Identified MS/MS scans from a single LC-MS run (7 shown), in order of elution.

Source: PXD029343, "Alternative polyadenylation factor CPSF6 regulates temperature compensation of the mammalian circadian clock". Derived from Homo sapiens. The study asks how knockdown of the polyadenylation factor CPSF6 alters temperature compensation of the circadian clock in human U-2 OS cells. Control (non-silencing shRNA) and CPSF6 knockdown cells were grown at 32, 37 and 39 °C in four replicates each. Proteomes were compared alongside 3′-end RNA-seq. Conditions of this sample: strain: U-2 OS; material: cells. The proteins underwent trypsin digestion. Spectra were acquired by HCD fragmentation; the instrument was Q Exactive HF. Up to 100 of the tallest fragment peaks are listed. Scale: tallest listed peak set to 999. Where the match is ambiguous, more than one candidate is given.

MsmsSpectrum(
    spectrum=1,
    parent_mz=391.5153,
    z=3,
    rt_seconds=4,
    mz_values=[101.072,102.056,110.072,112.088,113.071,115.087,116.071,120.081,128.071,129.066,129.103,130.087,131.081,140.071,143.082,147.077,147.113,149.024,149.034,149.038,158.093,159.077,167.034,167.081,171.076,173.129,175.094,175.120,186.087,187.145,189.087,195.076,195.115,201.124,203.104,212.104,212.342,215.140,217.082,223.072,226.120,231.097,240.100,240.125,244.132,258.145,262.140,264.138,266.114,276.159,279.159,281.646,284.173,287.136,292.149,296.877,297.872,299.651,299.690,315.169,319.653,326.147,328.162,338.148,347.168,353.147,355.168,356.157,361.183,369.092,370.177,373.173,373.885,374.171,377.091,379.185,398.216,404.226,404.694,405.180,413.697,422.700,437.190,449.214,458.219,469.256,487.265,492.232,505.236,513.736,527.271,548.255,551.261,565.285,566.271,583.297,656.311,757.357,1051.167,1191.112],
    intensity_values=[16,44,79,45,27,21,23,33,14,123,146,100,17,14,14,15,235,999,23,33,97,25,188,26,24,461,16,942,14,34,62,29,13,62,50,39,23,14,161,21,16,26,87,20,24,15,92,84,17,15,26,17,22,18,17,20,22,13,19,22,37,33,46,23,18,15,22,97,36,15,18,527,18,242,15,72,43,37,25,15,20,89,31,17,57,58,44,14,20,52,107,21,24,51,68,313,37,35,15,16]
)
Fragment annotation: 175.12 is y1 +R; 527.27 is y4 +HQS; 264.14 is y4++; 656.31 is y5 +E; 757.36 is y6 +T; 379.19 is y6++; 422.70 is y7++ +S; 458.22 is y8++ +A; 158.09 is y1-NH3; 319.65 is y5-H2O++; 370.18 is y6-H2O++; 413.70 is y7-H2O++; 449.21 is y8-H2O++; 513.74 is y9-NH3++; 240.10 is b2-H2O; 102.06 is a1; 287.14 is int. QAS; 101.07 is Q immonium; 110.07 is H immonium; 112.09 is R-NH3 immonium
Plausible peptides:
1) EQASTEHQSR [98%]
Molecular formula: C45H73N17O20
Likely also present: SINAGGHK, charge 2, m/z 392.21; its peaks: 147.11 is y1; 201.12 is b2; 284.17 is y2; 315.17 is b3; 398.22 is y4; 469.26 is y5; 583.30 is y6

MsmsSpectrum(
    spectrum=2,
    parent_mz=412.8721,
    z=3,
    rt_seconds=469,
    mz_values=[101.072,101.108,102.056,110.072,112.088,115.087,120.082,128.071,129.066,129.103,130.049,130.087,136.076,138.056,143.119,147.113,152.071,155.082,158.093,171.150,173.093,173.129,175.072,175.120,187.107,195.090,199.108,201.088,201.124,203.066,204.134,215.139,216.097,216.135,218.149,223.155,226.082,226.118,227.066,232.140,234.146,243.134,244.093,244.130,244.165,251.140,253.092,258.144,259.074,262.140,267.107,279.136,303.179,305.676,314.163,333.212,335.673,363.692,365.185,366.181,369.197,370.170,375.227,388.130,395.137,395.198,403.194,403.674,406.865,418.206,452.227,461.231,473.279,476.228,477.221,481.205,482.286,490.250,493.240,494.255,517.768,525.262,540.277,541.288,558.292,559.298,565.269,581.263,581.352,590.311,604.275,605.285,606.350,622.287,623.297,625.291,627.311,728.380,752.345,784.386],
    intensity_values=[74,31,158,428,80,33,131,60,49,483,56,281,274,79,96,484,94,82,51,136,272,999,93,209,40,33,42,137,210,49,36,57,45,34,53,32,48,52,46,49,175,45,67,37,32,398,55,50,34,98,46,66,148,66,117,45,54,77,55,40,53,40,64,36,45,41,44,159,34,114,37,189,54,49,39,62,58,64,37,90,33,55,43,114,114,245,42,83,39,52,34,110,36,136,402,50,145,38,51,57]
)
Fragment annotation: 147.11 is y1 +K; 262.14 is y2 +D; 375.23 is y3 +L; 590.31 is y5 +SQ; 784.39 is y7 +GH; 461.23 is y8++ +H; 517.77 is y9++ +I; 203.07 is b2 +DS; 129.10 is y1-H2O; 130.09 is y1-NH3; 244.13 is y2-H2O; 452.23 is y8-H2O++; 175.07 is a2; 406.87 is prec-H2O+++; 101.07 is Q immonium; 101.11 is K immonium; 110.07 is H immonium
Plausible peptides:
1) DSIHGHSQLDK [99%]
Molecular formula: C51H81N17O19

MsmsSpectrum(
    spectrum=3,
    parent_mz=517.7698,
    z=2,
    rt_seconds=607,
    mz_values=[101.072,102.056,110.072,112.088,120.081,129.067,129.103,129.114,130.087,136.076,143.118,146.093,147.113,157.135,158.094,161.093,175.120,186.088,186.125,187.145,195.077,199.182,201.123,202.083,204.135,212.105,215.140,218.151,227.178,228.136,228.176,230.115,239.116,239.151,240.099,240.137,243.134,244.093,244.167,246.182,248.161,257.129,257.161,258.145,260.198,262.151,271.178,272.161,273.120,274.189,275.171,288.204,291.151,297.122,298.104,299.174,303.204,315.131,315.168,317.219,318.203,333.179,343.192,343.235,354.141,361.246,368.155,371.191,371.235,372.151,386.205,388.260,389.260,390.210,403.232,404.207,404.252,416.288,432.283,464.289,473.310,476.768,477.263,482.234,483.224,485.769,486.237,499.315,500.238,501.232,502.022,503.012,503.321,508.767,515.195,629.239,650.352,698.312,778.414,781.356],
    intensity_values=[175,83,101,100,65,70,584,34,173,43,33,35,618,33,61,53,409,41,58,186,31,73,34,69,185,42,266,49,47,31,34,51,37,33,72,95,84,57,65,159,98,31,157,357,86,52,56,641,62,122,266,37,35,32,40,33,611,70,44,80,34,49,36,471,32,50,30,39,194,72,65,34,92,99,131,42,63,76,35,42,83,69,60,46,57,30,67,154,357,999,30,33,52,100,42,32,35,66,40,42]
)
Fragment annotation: 147.11 is y1 +K; 248.16 is y2 +T; 361.25 is y3 +L; 432.28 is y4 +A; 503.32 is y5 +A; 650.35 is y6 +M[Oxidation]; 778.41 is y7 +Q; 129.10 is y1-H2O; 130.09 is y1-NH3; 343.24 is y3-H2O; 239.12 is b2-H2O; 240.10 is b2-NH3; 368.16 is b3-NH3; 515.20 is b4-NH3; 101.07 is a1; 485.77 is prec-CH4SO++; 508.77 is prec-H2O++
Plausible peptides:
1) QQQM[Oxidation]AALTK [99%]
Molecular formula: C42H75N13O15S

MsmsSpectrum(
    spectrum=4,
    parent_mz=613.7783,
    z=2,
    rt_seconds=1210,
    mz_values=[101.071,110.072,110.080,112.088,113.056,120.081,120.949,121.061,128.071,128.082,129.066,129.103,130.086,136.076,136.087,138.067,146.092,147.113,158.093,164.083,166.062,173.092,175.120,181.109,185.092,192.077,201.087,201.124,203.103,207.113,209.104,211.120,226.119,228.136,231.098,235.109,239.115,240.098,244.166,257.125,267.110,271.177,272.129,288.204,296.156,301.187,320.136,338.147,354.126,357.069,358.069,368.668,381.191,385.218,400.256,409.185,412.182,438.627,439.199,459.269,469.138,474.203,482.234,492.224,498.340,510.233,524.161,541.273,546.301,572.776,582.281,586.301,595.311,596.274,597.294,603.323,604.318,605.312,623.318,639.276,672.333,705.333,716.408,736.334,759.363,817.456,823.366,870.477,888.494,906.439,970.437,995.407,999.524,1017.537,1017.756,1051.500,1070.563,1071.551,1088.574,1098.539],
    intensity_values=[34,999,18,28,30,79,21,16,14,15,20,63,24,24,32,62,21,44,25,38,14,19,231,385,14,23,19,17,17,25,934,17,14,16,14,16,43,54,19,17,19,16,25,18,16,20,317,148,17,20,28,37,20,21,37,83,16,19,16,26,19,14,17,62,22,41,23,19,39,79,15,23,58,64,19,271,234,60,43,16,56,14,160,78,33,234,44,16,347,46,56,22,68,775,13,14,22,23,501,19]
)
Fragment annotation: 175.12 is y1 +R; 639.28 is y5; 320.14 is y5++; 736.33 is y6 +P; 368.67 is y6++; 823.37 is y7 +S; 412.18 is y7++; 970.44 is y8 +F; 257.13 is b2 +QQ; 158.09 is y1-NH3; 672.33 is y6-CH4SO; 759.36 is y7-CH4SO; 906.44 is y8-CH4SO; 239.12 is b2-H2O; 240.10 is b2-NH3; 474.20 is b4-NH3; 101.07 is a1; 112.09 is R-NH3 immonium; 120.08 is F immonium
Plausible peptides:
1) QQFSPSM[Oxidation]TER [90%]
Molecular formula: C50H79N15O19S

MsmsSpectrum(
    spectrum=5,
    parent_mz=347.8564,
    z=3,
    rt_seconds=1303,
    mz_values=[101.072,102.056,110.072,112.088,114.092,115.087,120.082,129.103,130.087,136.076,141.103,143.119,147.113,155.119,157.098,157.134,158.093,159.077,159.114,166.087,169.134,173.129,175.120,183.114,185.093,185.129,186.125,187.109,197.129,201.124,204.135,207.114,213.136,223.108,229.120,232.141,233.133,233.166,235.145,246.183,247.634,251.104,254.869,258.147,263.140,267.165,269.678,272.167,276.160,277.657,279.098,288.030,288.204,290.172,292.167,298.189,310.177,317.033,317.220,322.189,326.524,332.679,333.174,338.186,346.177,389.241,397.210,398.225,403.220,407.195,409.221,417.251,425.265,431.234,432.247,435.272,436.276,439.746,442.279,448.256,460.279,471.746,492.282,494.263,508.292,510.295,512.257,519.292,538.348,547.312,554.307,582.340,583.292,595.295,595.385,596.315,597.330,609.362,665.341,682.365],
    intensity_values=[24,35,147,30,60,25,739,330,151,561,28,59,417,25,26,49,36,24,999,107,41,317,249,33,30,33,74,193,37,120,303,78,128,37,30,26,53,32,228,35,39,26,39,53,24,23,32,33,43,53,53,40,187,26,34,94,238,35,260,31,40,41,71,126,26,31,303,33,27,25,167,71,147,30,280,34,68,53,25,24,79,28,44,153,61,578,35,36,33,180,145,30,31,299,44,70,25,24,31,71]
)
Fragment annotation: 175.12 is y1 +R; 288.20 is y2 +L; 417.25 is y3 +E; 554.31 is y4 +H; 277.66 is y4++; 682.37 is y5 +Q; 398.23 is y6++ +L; 471.75 is y7++ +M[Oxidation]; 158.09 is y1-NH3; 665.34 is y5-NH3; 332.68 is y5-H2O++; 333.17 is y5-NH3++; 439.75 is y7-CH4SO++; 183.11 is b2-CH4SO; 326.52 is prec-CH4SO+++; 101.07 is Q immonium; 102.06 is E immonium; 110.07 is H immonium; 112.09 is R-NH3 immonium
Plausible peptides:
1) VM[Oxidation]LQHELR [90%]
Molecular formula: C44H76N14O13S

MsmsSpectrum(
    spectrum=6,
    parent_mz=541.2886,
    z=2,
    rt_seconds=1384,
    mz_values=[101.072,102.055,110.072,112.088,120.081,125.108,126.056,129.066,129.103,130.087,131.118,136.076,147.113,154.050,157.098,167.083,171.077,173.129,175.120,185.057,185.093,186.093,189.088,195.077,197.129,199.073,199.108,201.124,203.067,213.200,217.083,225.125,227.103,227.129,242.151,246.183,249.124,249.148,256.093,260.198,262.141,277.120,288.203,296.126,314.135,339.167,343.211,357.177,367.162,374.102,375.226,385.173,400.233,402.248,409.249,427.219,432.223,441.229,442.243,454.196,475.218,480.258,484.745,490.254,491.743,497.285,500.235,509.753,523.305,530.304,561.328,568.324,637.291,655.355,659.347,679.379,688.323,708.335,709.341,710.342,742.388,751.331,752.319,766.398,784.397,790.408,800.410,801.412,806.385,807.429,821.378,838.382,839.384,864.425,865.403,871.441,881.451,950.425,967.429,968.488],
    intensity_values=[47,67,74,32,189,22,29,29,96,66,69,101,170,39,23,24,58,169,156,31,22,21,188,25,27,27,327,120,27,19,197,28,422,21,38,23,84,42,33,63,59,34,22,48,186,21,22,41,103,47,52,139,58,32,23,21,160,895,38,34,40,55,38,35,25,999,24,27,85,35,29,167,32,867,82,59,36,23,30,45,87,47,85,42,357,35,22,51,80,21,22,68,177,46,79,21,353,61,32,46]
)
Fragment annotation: 175.12 is y1 +R; 343.21 is y3 +PA; 400.23 is y4 +G; 497.29 is y5 +P; 249.15 is y5++; 568.32 is y6 +A; 655.36 is y7 +S; 784.40 is y8 +E; 881.45 is y9 +P; 441.23 is y9++; 968.49 is y10 +S; 484.75 is y10++; 201.12 is b2 +LS; 427.22 is b4 +PE; 480.26 is y5-NH3; 864.43 is y9-NH3; 432.22 is y9-H2O++; 173.13 is a2; 157.10 is int. SP-CO; 167.08 is int. SP-H2O; 185.09 is int. SP; 189.09 is int. ES-CO; 199.07 is int. ES-H2O; 199.11 is int. PE-CO; 217.08 is int. ES; 227.10 is int. PE; 296.13 is int. SPE-H2O; 314.14 is int. SPE; 385.17 is int. PESA; 102.06 is E immonium; 112.09 is R-NH3 immonium
Plausible peptides:
1) LSPESAPGPAR [99%]
Molecular formula: C46H76N14O16

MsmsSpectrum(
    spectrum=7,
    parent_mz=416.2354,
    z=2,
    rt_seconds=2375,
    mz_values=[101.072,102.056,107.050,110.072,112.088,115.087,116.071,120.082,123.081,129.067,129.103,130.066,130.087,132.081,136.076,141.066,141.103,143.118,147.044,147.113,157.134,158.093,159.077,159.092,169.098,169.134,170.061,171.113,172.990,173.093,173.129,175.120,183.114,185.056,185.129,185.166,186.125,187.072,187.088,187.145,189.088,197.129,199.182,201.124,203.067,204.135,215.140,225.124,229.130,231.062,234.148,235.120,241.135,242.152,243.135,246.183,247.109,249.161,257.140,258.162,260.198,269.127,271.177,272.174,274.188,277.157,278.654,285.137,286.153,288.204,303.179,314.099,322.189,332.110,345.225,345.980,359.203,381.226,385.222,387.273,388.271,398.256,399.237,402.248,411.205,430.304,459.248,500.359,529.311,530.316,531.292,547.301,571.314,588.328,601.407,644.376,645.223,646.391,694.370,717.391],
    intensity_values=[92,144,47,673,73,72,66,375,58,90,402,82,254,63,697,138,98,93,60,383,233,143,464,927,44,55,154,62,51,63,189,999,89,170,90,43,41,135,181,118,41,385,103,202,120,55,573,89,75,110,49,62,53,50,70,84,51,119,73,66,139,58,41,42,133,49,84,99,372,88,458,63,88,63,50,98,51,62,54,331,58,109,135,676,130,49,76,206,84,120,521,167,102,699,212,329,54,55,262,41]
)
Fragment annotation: 175.12 is y1 +R; 274.19 is y2 +V; 387.27 is y3 +L; 500.36 is y4 +L; 601.41 is y5 +T; 231.06 is b2 +DD; 332.11 is b3 +T; 158.09 is y1-NH3; 314.10 is b3-H2O; 203.07 is a2; 112.09 is R-NH3 immonium
Plausible peptides:
1) DDTLLVR [90%]
Molecular formula: C35H62N10O13